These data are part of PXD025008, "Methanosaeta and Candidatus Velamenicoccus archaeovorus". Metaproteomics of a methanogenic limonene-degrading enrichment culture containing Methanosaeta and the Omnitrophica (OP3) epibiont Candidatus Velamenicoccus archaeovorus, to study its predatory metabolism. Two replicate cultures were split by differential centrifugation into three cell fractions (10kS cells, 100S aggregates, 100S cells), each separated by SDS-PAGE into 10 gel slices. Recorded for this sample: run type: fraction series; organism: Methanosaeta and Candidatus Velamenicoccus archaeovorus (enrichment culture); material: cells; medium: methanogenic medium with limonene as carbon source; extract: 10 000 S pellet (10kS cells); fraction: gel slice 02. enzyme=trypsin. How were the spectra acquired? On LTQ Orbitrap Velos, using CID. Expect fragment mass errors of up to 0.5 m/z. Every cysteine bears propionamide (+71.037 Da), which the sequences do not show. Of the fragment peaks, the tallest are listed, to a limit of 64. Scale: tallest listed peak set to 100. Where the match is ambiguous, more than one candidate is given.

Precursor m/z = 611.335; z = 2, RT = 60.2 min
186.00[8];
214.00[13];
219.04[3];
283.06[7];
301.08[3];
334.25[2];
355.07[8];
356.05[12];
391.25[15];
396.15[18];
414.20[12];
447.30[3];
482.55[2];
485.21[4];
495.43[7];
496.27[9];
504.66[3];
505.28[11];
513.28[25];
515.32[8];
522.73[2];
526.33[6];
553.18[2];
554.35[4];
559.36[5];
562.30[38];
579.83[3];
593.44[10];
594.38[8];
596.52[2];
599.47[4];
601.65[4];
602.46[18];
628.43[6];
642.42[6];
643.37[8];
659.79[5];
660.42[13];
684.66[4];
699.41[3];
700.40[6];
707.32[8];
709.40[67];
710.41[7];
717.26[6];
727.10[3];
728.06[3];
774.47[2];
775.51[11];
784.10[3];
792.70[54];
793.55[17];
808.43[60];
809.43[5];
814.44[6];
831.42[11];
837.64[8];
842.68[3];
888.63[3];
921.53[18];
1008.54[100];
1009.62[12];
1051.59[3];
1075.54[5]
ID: NVSLVFGNPFK (0.99)
Mods: none
Monoisotopic mass: 1220.6554 Da
Explained intensity: 71%
Bonds covered: 9 of 10
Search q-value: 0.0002
Measured neutral mass: 1220.655 Da
Order taken from the database: P9-F10
Explained peaks:
mz,ion
391.25,y3
505.28,y4
562.30,y5
709.40,y6
355.07,y6 2+
808.43,y7
921.53,y8
1008.54,y9
554.35,y10 2+
214.00,b2
301.08,b3
414.20,b4
513.28,b5
660.42,b6
717.26,b7
831.42,b8
1075.54,b10
283.06,b3-H2O
396.15,b4-H2O
495.43,b5-H2O
496.27,b5-NH3
642.42,b6-H2O
643.37,b6-NH3
699.41,b7-H2O
700.40,b7-NH3
814.44,b8-NH3
186.00,a2
602.46,prec-H2O 2+
710.41,y6 isotope
809.43,y7 isotope
1009.62,y9 isotope